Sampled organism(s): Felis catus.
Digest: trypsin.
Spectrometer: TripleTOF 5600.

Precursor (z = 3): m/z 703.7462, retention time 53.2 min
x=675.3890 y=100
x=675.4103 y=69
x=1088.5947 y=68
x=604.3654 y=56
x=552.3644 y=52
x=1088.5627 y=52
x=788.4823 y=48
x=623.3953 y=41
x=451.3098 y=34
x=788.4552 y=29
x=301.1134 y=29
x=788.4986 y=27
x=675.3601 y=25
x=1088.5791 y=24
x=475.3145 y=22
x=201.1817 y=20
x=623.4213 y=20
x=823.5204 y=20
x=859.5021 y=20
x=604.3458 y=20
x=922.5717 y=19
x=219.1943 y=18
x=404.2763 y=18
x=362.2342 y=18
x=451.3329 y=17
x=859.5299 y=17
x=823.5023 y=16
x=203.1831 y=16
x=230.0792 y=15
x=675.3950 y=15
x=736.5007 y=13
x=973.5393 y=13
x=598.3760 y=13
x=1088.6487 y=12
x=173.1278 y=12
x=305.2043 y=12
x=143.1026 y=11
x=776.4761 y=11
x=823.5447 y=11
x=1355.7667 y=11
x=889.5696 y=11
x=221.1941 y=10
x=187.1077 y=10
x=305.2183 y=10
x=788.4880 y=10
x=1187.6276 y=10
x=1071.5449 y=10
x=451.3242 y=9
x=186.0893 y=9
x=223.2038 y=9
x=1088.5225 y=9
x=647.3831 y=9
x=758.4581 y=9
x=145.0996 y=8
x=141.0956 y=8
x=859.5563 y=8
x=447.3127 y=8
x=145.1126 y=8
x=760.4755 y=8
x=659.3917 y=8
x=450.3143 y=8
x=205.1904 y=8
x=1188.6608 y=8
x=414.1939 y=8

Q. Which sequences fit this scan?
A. (itraq8)-GLEAIANDVVSLATK(itraq8)
How sure: 99%

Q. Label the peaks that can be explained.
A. 301.1134 int AND; 362.2342 b1+; 451.3242 y1+; 475.3145 b2+; 552.3644 y2+; 604.3654 b3+; 623.3953 y3+; 675.3950 b4+; 736.5007 y4+; 788.4823 b5+; 823.5204 y5+; 859.5299 b6+; 922.5717 y6+; 1071.5449 b8-NH3+; 1088.5947 b8+; 1355.7667 b11-H2O+

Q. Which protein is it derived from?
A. Acetyltransferase component of pyruvate dehydrogenase complex (DLAT, A0ABI7ZC99), residues 533 to 547.

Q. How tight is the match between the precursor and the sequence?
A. The deviation from the calculated m/z of 703.7507 is -6.4 ppm.

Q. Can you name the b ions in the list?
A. b1, b2, b3, b4, b5, b6 and b8.

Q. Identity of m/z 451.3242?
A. It is y1+ at m/z 451.3242: the last residue (K), charge 1+.